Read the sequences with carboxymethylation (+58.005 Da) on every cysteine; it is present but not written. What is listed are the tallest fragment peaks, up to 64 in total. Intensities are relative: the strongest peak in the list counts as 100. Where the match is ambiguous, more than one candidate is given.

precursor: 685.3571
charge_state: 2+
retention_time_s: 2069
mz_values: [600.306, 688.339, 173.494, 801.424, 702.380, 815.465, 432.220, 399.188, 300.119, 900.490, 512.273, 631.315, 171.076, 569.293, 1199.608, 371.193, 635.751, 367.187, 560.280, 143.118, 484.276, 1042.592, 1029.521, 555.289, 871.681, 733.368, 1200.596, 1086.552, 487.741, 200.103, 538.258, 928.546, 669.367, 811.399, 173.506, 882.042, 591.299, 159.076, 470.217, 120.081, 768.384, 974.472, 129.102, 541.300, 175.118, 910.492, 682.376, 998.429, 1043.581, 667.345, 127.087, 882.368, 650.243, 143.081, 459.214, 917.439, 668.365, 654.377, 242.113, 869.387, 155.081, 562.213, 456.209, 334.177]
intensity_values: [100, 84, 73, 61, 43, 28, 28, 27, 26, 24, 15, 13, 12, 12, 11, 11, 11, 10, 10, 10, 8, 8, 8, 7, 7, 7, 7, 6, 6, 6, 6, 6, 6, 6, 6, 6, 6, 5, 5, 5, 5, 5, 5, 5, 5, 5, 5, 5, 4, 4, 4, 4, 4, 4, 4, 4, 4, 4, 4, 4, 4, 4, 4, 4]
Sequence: GLP[Oxidation]GEVLGAQP[Oxidation]GSR
Conf.: favoured
Neutral mass: 1368.700 Da
Peak annotations:
- 143.081: int(P[Oxidation]G-CO)
- 143.118: a2
- 171.076: int(P[Oxidation]G)
- 175.118: y1
- 200.103: int(AQ)
- 242.113: int(QP[Oxidation])
- 300.119: int(P[Oxidation]GE)
- 399.188: int(P[Oxidation]GEV)
- 432.220: y4
- 470.217: b5
- 512.273: int(P[Oxidation]GEVL)
- 541.300: a6
- 560.280: y5
- 569.293: b6
- 591.299: y12-H2O^2
- 600.306: y12^2
- 631.315: y6
- 682.376: b7
- 688.339: y7
- 801.424: y8
- 900.490: y9
- 1029.521: y10
- 1086.552: y11
- 1199.608: y12

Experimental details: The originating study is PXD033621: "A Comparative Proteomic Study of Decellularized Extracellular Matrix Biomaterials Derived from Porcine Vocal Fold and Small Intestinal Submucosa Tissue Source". This sample is of Sus scrofa origin. Sample conditions: material: small intestinal submucosa; treatment: decellularized (commercial). The digest was prepared with trypsin. Instrument of acquisition: Orbitrap Fusion.